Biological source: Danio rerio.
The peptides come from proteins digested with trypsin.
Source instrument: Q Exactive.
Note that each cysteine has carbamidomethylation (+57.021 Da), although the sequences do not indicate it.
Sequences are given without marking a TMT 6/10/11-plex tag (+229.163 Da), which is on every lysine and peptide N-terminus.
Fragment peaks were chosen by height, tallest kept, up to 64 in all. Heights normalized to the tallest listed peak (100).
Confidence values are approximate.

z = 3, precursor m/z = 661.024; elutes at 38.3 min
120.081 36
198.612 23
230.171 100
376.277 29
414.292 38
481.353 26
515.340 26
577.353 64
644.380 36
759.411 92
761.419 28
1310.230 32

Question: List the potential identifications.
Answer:
1. ALTEDQQFIESNK (prob. 99%)

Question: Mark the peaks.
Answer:
intact tag: 230.171
b5: 759.411
y3: 577.353
b2: 414.292
b4: 644.380
Imm-F: 120.081
y1: 376.277
b3: 515.340

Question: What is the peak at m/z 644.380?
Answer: Assignment for m/z 644.380: b4, i.e. the first 4 residues (ALTE), charge 1+.

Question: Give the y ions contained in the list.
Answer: y1 and y3.